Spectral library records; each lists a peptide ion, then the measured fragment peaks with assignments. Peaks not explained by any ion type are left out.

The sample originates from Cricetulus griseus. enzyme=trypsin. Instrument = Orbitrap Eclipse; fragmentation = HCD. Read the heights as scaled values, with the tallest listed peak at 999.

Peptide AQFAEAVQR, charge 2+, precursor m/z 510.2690
101.071 59 immonium Q
102.055 51 immonium E
120.081 87 immonium F
172.108 36 a2
175.119 210 y1
183.077 216 b2-NH3
200.103 505 b2
254.114 51 int AEA-H2O
272.125 178 int AEA
303.178 41 y2
330.145 30 b3-NH3
347.172 83 b3
402.247 51 y3
465.744 83 y8-H2O²⁺
473.284 167 y4
501.265 37 precursor-H2O²⁺
602.327 237 y5
673.364 394 y6
820.433 999 y7
931.465 78 y8-NH3
How sure: very strong, 99%